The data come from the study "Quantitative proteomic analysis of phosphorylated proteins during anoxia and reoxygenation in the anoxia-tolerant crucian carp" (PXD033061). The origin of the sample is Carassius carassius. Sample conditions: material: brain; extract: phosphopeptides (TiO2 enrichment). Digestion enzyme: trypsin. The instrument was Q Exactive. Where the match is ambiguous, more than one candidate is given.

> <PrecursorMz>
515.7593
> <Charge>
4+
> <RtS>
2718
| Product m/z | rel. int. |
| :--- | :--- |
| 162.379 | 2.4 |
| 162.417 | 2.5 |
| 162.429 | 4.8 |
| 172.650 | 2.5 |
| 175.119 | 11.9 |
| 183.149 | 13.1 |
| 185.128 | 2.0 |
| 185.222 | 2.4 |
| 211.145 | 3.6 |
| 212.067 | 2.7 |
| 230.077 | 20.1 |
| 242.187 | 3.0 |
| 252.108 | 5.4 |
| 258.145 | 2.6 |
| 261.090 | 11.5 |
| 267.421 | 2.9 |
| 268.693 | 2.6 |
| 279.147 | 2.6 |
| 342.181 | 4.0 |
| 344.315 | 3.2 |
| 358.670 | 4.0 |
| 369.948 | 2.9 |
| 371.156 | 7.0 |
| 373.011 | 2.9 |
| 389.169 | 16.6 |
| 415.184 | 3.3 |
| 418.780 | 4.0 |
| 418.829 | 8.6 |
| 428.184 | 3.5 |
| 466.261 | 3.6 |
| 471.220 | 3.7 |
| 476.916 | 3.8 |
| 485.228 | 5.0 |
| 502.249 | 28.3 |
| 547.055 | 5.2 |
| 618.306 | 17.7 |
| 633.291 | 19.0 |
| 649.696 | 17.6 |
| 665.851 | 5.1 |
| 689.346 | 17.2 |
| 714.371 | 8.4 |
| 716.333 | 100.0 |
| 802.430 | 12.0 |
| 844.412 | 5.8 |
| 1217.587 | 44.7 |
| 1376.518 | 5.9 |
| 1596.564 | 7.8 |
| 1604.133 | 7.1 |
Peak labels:
175.12 y1
716.33 y7
358.67 y7++
1217.59 y11
665.85 y12++
714.37 y13++
252.11 b2
389.17 b3
502.25 b4
633.29 b5
371.16 b3-H2O
485.23 b4-NH3
183.15 int. PL-CO
211.15 int. PL
242.19 int. LK
261.09 int. ME
Proposed peptide: NHHIMPLMELKPNAGSDR
Chance of being right: 0.99
Next best: n/a
Molecular formula: C87H142N28O26S2
Theoretical neutral mass: 2059.0091 Da
Precursor error: -0.5 ppm
Share of listed intensity explained: 60%
Cleavages seen: 8 of 17
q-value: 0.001
Peptide ends: one end was not made by the enzyme